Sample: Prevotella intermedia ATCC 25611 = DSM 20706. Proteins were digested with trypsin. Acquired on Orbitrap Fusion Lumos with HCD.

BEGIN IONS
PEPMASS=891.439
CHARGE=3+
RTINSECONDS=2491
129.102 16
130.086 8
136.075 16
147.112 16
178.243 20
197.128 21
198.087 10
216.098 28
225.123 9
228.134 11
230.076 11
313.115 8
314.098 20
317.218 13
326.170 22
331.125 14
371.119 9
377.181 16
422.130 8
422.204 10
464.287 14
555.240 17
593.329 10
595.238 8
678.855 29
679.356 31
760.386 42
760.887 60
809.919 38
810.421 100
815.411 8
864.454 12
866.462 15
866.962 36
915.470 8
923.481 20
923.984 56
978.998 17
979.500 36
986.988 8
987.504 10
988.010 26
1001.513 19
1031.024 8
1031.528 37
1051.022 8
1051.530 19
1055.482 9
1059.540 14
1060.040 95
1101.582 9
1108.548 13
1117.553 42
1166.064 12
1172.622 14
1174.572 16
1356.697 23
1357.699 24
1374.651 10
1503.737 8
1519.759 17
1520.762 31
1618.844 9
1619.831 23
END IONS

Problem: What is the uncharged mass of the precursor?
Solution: The expression (m/z − 1.00728) × 3 evaluates to 2671.295 Da.

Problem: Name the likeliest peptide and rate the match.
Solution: [Gln->pyro-Glu]-QLTNDGSQNIVYGQAVHRDEFGIK
Conf.: 99%

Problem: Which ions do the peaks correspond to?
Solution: y1 (147.11), y3 (317.22), y4 (464.29), y5 (593.33), y7 (864.45), y8 (1001.51), y12 (1356.70), y12 2+ (678.86), y13 (1519.76), y13 2+ (760.39), y14 (1618.84), y14 2+ (809.92), y15 2+ (866.46), y16 2+ (923.48), y17 2+ (987.50), y18 2+ (1031.02), y19 2+ (1059.54), b2 (225.12), b3 (326.17), b5 (555.24), y1-H2O (129.10), y1-NH3 (130.09), y17-NH3 2+ (979.00), y19-NH3 2+ (1051.02), y20-NH3 2+ (1108.55), b4-H2O (422.20), b6-NH3 (595.24), a2 (197.13), TND-H2O internal (313.12), TND internal (331.13), Y immonium (136.08), y12 2+ M+1 (679.36), y13 2+ M+1 (760.89), y17-NH3 2+ M+1 (979.50), y19-NH3 2+ M+1 (1051.53), y12 M+1 (1357.70)

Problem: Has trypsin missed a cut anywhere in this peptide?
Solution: 1, after R18.

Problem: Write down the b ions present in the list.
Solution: b2, b3 and b5.